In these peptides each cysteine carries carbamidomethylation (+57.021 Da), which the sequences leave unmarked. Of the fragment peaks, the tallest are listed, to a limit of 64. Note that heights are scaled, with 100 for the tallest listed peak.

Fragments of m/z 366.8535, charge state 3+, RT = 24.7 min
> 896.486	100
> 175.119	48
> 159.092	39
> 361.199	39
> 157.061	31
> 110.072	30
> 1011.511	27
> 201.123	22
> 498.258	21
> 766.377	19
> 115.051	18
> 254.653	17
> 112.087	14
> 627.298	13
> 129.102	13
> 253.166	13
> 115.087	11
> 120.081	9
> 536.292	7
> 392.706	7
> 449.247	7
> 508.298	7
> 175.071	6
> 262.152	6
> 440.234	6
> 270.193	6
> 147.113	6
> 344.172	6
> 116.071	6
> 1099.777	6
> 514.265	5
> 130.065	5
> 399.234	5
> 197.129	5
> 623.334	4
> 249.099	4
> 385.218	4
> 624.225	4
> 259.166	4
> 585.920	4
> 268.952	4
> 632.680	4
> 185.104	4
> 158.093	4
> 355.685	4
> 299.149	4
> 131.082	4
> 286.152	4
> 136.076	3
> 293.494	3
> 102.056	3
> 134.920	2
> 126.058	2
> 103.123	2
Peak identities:
| m/z | ion |
|---|---|
| 896.486 | y(6) |
| 175.119 | y(1) |
| 159.092 | immonium W |
| 361.199 | y(2) |
| 110.072 | immonium H |
| 1011.511 | y(7) |
| 498.258 | y(3) |
| 766.377 | y(5)-NH3 |
| 112.087 | immonium R-NH3 |
| 627.298 | y(4) |
| 536.292 | internal IREH |
| 175.071 | a(2) |
| 440.234 | y(6)-NH3^2+ |
| 270.193 | internal IR |
| 344.172 | y(2)-NH3 |
| 514.265 | internal DIRE |
| 399.234 | internal IRE |
| 385.218 | internal DIR |
| 158.093 | y(1)-NH3 |
| 286.152 | internal RE |
| 102.056 | immonium E |
Peptide matches:
- SDIREHWR (confident, 99%)
Mods: none
Chemical formula: C47H71N17O14
Calculated mass: 1097.5366 Da
Explained intensity: 63%
From protein: Arginine--tRNA ligase (argS, A0AAE6IVN8)
Location: 2-9
Residues whose order the peaks leave open: I3-R4

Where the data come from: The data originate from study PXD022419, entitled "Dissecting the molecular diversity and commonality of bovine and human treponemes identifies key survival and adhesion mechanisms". Sample conditions: material: cell pellet. enzyme=trypsin. Spectrometer: Q Exactive.